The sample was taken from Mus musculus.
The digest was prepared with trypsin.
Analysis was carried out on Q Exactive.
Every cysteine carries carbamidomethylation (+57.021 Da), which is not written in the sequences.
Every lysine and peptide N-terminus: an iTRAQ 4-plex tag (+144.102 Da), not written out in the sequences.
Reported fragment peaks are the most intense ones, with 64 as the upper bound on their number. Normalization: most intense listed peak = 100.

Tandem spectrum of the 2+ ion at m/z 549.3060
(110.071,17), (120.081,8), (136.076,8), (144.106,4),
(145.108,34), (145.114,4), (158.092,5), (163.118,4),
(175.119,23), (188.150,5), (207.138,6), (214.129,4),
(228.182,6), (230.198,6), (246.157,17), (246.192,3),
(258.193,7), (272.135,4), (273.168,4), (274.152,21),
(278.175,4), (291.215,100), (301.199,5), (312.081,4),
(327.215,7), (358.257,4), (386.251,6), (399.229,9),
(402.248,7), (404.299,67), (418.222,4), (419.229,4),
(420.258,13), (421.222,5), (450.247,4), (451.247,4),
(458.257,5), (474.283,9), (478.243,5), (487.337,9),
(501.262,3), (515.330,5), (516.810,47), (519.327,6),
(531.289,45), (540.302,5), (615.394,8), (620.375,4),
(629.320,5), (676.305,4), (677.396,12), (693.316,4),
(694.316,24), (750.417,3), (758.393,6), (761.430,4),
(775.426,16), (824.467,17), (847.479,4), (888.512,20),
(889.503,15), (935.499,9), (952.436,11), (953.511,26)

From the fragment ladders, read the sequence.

With a charge of 2+, the precursor at m/z 549.3060 amounts to 1096.597 Da as a neutral molecule.

y series, C-terminal end first, starting from the mass of water plus a proton (19.018):
y1 291.215: +272.197 = K(+144.10)
y2 404.299: +113.084 = L/I
y3 519.327: +115.028 = a gap consistent with D
y4 620.375: +101.048 = T
y5 677.396: +57.021 = G
y6 824.467: +147.071 = F
From the last y ion up to MH+: 273.14 = E with the terminal +144.10

The b-ion series, read from the N-terminus, with a start of 1.007 (one proton):
b1 274.152: +273.145 = E with the terminal +144.10
b2 421.222: +147.070 = F
b3 478.243: +57.021 = G
b5 694.316: +216.073 = tentatively D + T, or E + S, order unknown
Subtracting water and the last b ion from MH+: 385.28 = tentatively K(+144.10) + L/I, order unknown

Reading, N- to C-terminus: EFGT(115.028 Da)LK (unresolved stretches are given as masses). L stands for leucine or isoleucine, which have the same mass.

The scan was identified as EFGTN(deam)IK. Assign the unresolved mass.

115.028 Da is N(deam), whose residues add up to 115.027.
The peptide's calculated mass is 1096.601 Da.

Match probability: 99%
Peaks accounted for: 291.215 y1, 404.299 y2, 519.327 y3, 620.375 y4, 677.396 y5, 824.467 y6, 274.152 b1, 421.222 b2, 478.243 b3, 694.316 b5, 676.305 b5-H2O, 246.157 a1, 450.247 a3, 540.302 precursor-H2O(2+), 120.081 imm. F, 145.108 cleaved tag